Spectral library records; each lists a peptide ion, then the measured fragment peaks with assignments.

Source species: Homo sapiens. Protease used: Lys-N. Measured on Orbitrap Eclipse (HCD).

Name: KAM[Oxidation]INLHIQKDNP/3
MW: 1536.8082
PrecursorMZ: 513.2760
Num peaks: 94
120.081 9
129.102 99
133.044 7
135.298 6
135.312 7
136.075 62
155.118 11
156.124 6
157.696 5
183.113 8 b2-NH3
200.141 7 b2
207.114 7
209.103 10
213.087 12 y2-NH3
219.081 9
227.114 55
229.026 26
230.116 6 y2
233.129 6
240.134 10
250.992 7
251.149 8
261.972 12
283.180 7
298.149 13
307.974 7
347.176 11 b3
358.176 8
359.182 13
361.118 9
363.319 6
386.167 7
390.219 7
398.727 20
411.229 10
412.724 16 b7²⁺
439.225 9
457.239 36
460.067 7
460.256 9 b4
469.576 7
475.249 17
480.927 10
492.281 8
498.176 9
507.600 10 parent-NH3³⁺
508.272 10
524.176 7
525.284 8
533.295 20 b9²⁺
542.330 7
557.281 10 b5-NH3
570.323 100
574.302 8 b5
582.296 10
583.281 8 y5-H2O
587.224 50
588.220 12
599.310 10
599.634 8
601.295 11 y5
606.346 10
615.833 11
623.368 7
623.868 9
624.843 6
645.856 11 b11-H2O²⁺
646.339 11 b11-NH3²⁺
648.311 18
651.336 8
653.360 13
654.859 12 b11²⁺
655.356 22
670.358 12 b6-NH3
671.369 14
680.388 9
687.382 24 b6
688.888 9
689.376 10
707.868 9
711.880 17 b12²⁺
712.379 26 b12²⁺ M+1
717.356 20
732.282 12
736.368 8
750.279 30
785.908 15
788.400 17
821.315 32
822.330 16
824.444 13 b7
937.505 9
938.530 9
1065.585 10 b9
Posterior probability: 99%

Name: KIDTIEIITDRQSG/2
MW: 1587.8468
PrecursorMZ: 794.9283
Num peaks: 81
120.080 4
129.102 100
129.113 8 imm. R
130.050 20
136.076 6
145.623 4
147.076 30
171.112 5
185.614 4
197.165 17
201.087 9
214.193 6 a2
218.113 23
224.097 4
229.037 19
242.187 6 b2
245.128 4
247.062 4
339.203 6 b3-H2O
357.215 11 b3
375.399 4
430.195 6
430.264 6
440.251 6 b4-H2O
447.233 18 y4
459.202 6
543.348 14 a5
553.334 10 b5-H2O
562.253 4 y5
567.623 5
571.343 11 b5
593.246 5
645.056 5
663.305 30 y6
682.370 6 b6-H2O
700.385 11 b6
723.714 5
728.385 6
729.372 6
770.405 7
770.719 5
771.060 8
773.410 8
776.389 42 y7
783.418 6
785.068 15
785.406 13
785.908 21
786.421 21 parent-NH3²⁺
789.414 14
790.409 16
813.469 10 b7
836.411 5
859.744 14
860.078 8
872.446 8 y8-NH3
883.104 11
883.431 14
883.761 8
889.476 40 y8
892.430 12
892.762 11
893.090 15
926.559 9 b8
949.465 12
949.803 11
950.139 9
1018.514 80 y9
1042.538 6
1085.066 9
1120.603 7
1131.593 31 y10
1152.525 6
1214.621 7 y11-H2O
1232.641 35 y11
1324.647 7
1330.677 7
1338.658 7
1347.673 75 y12
1423.206 8
1460.753 27 y13
Posterior probability: 99%

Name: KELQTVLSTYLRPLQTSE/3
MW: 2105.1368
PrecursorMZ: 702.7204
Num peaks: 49
120.081 43
122.799 9
125.088 10
129.102 100
130.050 16 y1-H2O
136.075 58 imm. Y
141.102 18
145.433 11
147.143 9
148.061 77 y1
161.092 11 internal ST-CO
171.076 14 internal ST-H2O
183.150 13
189.087 21 internal ST
212.105 14
212.139 11
226.016 10
229.015 53
229.047 37
235.093 64 y2
336.140 20 y3
371.229 15 b3
379.263 10
499.291 17 b4
527.985 10
565.295 12
582.327 14 b10²⁺
600.332 14 b5
621.326 14
664.604 15
682.384 12 b6-NH3
699.406 53 b6
700.398 17
716.909 23 b12²⁺
717.410 33 b12²⁺ M+1
808.489 17
812.477 31
821.980 15 b14²⁺
830.438 19 y7
872.504 14
885.813 15
886.017 45 b15²⁺
915.034 15
927.510 17
936.525 18 b16²⁺
943.522 25 y8
959.534 21
1173.651 15
1401.757 13
Posterior probability: 99%